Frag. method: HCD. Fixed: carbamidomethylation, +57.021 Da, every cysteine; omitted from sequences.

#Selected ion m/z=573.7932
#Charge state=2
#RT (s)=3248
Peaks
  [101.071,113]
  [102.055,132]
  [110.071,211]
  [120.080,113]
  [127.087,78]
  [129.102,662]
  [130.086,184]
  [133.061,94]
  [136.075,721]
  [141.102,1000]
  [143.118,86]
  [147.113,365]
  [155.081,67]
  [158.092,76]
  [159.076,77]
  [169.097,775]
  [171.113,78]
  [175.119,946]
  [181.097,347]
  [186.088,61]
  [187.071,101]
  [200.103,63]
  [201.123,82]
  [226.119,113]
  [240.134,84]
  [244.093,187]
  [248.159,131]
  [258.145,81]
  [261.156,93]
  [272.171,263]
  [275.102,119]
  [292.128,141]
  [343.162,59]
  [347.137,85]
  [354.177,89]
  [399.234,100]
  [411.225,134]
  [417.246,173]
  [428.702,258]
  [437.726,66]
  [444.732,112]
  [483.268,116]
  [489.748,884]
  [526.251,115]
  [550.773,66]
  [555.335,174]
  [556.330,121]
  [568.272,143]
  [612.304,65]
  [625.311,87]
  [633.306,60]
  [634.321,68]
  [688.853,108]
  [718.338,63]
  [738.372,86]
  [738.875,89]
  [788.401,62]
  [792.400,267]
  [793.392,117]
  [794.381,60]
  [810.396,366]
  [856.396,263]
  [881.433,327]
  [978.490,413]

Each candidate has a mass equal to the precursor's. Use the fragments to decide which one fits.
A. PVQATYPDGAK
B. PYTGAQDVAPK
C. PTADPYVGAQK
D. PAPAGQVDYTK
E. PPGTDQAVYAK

Choose D, PAPAGQVDYTK.

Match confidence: very high
Peak assignments: 147.113 is y1, 248.159 is y2, 411.225 is y3, 526.251 is y4, 625.311 is y5, 810.396 is y7, 881.433 is y8, 978.490 is y9, 489.748 is y9^2, 169.097 is b2, 129.102 is y1-H2O, 130.086 is y1-NH3, 141.102 is a2, 158.092 is int. GQ-CO, 186.088 is int. GQ, 226.119 is int. PAG, 240.134 is int. APA, 343.162 is int. QVD, 354.177 is int. PAGQ, 568.272 is int. PAGQVD, 101.071 is immonium Q, 136.075 is immonium Y